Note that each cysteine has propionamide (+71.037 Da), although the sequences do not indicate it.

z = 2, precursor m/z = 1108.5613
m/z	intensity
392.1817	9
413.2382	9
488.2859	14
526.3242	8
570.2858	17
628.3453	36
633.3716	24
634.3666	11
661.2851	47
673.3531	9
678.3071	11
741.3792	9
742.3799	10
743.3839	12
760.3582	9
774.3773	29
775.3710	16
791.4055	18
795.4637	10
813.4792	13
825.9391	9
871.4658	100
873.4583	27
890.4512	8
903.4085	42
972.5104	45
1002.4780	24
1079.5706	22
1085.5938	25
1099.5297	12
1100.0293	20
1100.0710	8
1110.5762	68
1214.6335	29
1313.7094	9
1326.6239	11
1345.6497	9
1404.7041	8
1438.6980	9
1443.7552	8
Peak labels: 488.2859: y4 | 871.4658: y8 | 972.5104: y9 | 1085.5938: y10 | 1214.6335: y11 | 1313.7094: y12 | 661.2851: b6 | 774.3773: b7 | 903.4085: b8 | 1002.4780: b9 | 1345.6497: b12 | 628.3453: y6-H2O | 1100.0293: p-NH3++
Top hit: [Gln->pyro-Glu]-QYLSGELEVELTPQGTLAER (fairly high, 90%)
Precursor mass error: +3.2 ppm
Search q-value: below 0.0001
Protein's organism: Homo sapiens
Likely co-fragmented peptide: DLYANTVLSGGTTMYPGIADR, charge 2, m/z 1108.03; its peaks: 392.1817: b3 | 678.3071: b6 | 791.4055: y7 | 1438.6980: y14

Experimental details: Sample origin: Homo sapiens. Recorded for this sample: material: cerebral cortex; clinical group: chronic traumatic encephalopathy; extract: sarkosyl-insoluble fraction. The sample was digested using trypsin. Instrument of acquisition: timsTOF Pro.